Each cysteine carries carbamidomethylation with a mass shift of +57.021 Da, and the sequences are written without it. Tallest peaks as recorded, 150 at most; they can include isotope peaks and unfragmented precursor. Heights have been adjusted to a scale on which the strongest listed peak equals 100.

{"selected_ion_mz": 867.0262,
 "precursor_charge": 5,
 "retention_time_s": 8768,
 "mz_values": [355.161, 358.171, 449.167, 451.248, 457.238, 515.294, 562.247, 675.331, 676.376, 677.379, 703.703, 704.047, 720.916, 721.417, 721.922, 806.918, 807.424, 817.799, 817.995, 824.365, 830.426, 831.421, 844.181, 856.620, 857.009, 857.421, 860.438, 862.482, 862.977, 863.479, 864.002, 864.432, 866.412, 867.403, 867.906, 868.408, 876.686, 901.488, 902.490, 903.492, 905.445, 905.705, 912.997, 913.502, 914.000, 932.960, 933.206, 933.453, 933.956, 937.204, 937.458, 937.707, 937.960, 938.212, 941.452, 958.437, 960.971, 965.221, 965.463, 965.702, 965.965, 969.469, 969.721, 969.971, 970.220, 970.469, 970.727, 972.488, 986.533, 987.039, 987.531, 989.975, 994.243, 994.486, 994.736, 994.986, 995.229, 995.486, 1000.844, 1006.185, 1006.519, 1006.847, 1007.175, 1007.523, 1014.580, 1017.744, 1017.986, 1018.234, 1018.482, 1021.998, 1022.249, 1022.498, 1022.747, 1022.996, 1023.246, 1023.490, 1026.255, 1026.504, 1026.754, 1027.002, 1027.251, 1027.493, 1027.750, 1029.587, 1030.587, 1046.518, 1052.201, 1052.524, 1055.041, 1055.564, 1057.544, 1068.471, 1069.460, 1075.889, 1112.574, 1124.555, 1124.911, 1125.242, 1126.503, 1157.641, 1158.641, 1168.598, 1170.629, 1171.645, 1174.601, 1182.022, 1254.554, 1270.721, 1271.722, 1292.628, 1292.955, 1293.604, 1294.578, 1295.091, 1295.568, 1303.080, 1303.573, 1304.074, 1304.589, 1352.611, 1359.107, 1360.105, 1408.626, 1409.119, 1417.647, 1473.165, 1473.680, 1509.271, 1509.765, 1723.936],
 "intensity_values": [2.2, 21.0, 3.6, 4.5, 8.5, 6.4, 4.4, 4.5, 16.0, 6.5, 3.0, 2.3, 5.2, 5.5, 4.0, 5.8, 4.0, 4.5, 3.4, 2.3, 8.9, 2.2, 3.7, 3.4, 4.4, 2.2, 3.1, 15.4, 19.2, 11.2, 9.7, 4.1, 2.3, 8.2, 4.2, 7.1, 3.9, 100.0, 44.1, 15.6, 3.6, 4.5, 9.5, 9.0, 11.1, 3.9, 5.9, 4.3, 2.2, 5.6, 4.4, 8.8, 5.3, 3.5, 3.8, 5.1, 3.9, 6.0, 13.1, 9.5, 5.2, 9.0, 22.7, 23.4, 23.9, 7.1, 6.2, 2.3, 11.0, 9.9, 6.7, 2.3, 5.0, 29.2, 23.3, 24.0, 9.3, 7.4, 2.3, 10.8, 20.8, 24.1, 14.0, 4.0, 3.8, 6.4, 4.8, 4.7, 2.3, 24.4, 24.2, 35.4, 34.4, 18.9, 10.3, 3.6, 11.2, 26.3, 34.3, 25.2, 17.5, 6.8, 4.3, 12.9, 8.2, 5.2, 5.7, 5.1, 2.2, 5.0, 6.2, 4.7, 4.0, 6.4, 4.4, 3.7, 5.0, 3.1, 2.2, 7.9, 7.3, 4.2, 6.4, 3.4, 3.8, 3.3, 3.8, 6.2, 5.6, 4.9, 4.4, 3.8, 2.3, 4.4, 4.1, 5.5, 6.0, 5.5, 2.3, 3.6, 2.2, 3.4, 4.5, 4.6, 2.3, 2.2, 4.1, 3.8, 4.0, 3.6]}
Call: TQQVEQDMFAHPYQYELNHFTPADAVLQKPQPQLYR
Certainty: good
Modified residues: none | Molecular formula: C196H288N52O58S | Error: +0.9 ppm | Intensity explained: 35% | Bonds covered: 14 of 35 | Species: Homo sapiens | Measured neutral mass: 4330.095 Da
Fragment ions:
* 355.161 = int(PADA)
* 358.171 = b3
* 451.248 = y7++
* 457.238 = b4
* 515.294 = y8++
* 676.376 = y5
* 677.379 = y5 13C
* 703.703 = y18+++
* 720.916 = y12++
* 721.417 = y12++ 13C
* 721.922 = y12++ 13C2
* 862.482 = y15++
* 862.977 = y15++ 13C
* 863.479 = y15++ 13C2
* 901.488 = y7
* 902.490 = y7 13C
* 903.492 = y7 13C2
* 912.997 = y16++
* 913.502 = y16++ 13C
* 914.000 = y16++ 13C2
* 986.533 = y17++
* 987.039 = y17++ 13C
* 1006.185 = y25+++
* 1006.519 = y25+++ 13C
* 1006.847 = y25+++ 13C2
* 1007.175 = y25+++ 13C3
* 1029.587 = y8
* 1030.587 = y8 13C
* 1124.555 = y28+++
* 1157.641 = y9
* 1158.641 = y9 13C
* 1270.721 = y10
* 1271.722 = y10 13C
* 1295.568 = b21-H2O++
* 1723.936 = y15
Probably mixed in: DFADILVQPTLEENK/2 at m/z 866.44, with b4 449.167, b5 562.247, b6 675.331, y7 830.426, y9 1057.544, y10 1170.629

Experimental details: The sample comes from Homo sapiens. Sample details: strain: LoVo. The protease here was trypsin. Dissociation method: HCD.